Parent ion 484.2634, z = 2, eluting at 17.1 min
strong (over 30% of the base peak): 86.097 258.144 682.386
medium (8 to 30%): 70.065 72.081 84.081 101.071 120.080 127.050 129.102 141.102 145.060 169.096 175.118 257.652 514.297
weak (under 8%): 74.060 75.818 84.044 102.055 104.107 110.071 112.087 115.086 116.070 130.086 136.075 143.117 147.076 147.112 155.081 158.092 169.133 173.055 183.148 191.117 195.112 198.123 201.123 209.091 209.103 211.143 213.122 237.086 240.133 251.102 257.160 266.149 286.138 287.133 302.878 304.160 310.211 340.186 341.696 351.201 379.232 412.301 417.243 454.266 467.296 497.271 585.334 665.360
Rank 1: [Carbamidomethyl]-DLPAPIER
Confidence: 0.80
Could also be: D[Carbamidomethyl]LPAPIER (confidence 0.05)
The peaks do not settle the modification site.
Measured neutral mass: 966.512 Da
Annotation (best match): 175.118 = y1, 304.160 = y2, 417.243 = y3, 514.297 = y4, 257.652 = y4(2+), 585.334 = y5, 682.386 = y6, 341.696 = y6(2+), 173.055 = b1, 286.138 = b2, 158.092 = y1-17, 287.133 = y2-17, 497.271 = y4-17, 665.360 = y6-17, 145.060 = a1, 258.144 = a2, 141.102 = internal-PA-28, 169.096 = internal-PA, 183.148 = internal-LP-28, 211.143 = internal-LP, 266.149 = internal-PAP, 340.186 = internal-PIE, 379.232 = internal-LPAP, 70.065 = imm P, 84.044 = imm E-18, 86.097 = imm L/I, 102.055 = imm E, 112.087 = imm R-17

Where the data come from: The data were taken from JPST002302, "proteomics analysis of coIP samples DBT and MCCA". Species sampled: Mus musculus. Sample conditions: genotype: wild type; treatment: anti-MCCA antibody pull-down. Digestion protease: trypsin. Instrument and fragmentation method: Q Exactive, HCD.